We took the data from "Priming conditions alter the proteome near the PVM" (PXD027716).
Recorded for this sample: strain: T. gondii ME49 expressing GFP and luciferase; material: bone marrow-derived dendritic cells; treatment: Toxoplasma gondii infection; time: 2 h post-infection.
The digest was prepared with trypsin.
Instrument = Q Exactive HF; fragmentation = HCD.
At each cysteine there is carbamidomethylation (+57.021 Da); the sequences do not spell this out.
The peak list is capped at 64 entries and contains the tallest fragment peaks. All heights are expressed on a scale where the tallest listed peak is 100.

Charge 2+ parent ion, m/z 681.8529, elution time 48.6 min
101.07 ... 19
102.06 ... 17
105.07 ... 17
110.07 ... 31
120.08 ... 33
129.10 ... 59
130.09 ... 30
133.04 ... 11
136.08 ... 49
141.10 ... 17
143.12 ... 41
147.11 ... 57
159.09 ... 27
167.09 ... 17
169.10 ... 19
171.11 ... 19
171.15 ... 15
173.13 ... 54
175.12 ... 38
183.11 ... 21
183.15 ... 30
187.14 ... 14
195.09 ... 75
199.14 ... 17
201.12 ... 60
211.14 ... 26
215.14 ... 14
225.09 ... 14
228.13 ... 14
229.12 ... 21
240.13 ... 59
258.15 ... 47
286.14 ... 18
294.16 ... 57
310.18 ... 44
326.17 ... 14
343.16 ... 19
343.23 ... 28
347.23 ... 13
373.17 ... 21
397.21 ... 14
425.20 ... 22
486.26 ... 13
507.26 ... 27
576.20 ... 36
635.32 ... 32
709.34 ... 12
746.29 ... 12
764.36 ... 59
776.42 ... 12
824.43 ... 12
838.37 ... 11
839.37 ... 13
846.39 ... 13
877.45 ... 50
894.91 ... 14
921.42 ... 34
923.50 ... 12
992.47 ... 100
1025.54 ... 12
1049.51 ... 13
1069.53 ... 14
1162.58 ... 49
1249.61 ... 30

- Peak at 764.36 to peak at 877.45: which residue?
  Measured gap 113.09 versus residue mass 113.08: a match to leucine or isoleucine (L/I).

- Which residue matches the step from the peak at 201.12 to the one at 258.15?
  Delta = 57.03; match: glycine (G) (residue mass 57.02).

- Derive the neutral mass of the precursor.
  The calculation (m/z − 1.00728) × 2 returns 1361.691 Da.

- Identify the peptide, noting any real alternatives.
  LSGLDLEQCSLK (very high, 99%)

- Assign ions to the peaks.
  immonium Q (101.07) | immonium E (102.06) | y1-H2O+ (129.10) | y1-NH3+ (130.09) | immonium C(cam) (133.04) | y1+ (147.11) | a2+ (173.13) | b2-H2O+ (183.11) | b2+ (201.12) | b3-H2O+ (240.13) | b3+ (258.15) | internal GLD (286.14) | y3+ (347.23) | internal SGLD (373.17) | b5+ (486.26) | y4+ (507.26) | y5+ (635.32) | y6+ (764.36) | y7+ (877.45) | y8+ (992.47) | y10+ (1162.58) | y11+ (1249.61)

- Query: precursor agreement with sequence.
  Computed m/z 681.8503, giving +3.8 ppm error.